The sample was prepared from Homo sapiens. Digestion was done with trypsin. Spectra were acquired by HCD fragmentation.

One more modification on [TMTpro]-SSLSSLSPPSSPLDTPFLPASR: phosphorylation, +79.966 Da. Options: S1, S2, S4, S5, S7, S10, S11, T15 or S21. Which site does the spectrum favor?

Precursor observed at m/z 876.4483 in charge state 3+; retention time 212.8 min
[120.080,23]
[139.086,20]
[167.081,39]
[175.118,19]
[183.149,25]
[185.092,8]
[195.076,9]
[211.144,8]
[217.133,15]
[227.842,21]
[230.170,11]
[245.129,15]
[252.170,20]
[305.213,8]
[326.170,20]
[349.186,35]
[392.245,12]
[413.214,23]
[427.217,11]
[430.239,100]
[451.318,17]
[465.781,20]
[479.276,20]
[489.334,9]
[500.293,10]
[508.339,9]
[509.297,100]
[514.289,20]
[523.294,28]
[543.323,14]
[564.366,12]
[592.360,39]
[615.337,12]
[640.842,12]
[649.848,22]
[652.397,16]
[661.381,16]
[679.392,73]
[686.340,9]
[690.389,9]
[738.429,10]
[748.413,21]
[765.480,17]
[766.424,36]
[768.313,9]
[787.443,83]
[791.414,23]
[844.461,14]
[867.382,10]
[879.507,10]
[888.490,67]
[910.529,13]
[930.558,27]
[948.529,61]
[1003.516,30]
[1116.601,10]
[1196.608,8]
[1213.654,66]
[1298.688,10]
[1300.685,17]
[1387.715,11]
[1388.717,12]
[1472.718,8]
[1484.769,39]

Site: S7. Peptide: [TMTpro]-SSLSSLS[Phospho]PPSSPLDTPFLPASR. S7 fits b5 at 766.424 and b6 at 879.507; the alternative, S5, fails to. The fragment evidence, b4 at 679.392, b5 at 766.424 and b6 at 879.507, agrees with S7 but not with S4. For y15^2 at 791.414, y13 at 1387.715 and y14 at 1484.769, S7 gives a match and placement on S10 gives none.

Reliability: high, 99%
Fragment ions:
F immonium 120.080
internal-PS-H2O 167.081
y1 175.118
internal-PL-CO 183.149
internal-PS 185.092
internal-PL 211.144
internal-PF-CO 217.133
internal-PF 245.129
tag ion 305.213
internal-PLD 326.170
b1 392.245
y4-NH3 413.214
internal-PLDT 427.217
y4 430.239
b2 479.276
y5 543.323
a3 564.366
b3 592.360
b4-H2O 661.381
b4 679.392
y6 690.389
a5 738.429
b5-H2O 748.413
b5 766.424
y7 787.443
y15^2 791.414
b6 879.507
y8 888.490
b7-H3PO4 948.529
y9 1003.516
y10 1116.601
y11 1213.654
y12 1300.685
y13 1387.715
y13 13C 1388.717
y14 1484.769
Another precursor seems to contribute: [TMTpro]-ALYLSDNDFEILPPDIGK[TMTpro]/3 at m/z 876.82, with y1 451.318, b2 489.334, y2 508.339, b3 652.397, b4 765.480, y6 930.558, b8 1196.608, b10 1472.718